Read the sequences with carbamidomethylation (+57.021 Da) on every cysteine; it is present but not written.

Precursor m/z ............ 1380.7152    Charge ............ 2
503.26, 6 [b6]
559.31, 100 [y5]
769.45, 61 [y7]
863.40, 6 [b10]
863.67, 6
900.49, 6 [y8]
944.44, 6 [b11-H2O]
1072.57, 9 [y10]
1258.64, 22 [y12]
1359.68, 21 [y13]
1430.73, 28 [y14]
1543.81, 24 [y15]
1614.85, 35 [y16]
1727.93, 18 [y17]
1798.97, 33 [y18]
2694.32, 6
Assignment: GVAFGADSGTVALALATGEATMPIPESVK 90%
Molecular formula: C121H198N30O41S
Matched intensity: 97%
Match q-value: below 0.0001
Precursor neutral mass: 2759.416 Da

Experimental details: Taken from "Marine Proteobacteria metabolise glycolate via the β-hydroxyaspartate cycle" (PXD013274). Organism: Paracoccus denitrificans PD1222. Proteins were proteolysed with trypsin. Which instrument? Q Exactive.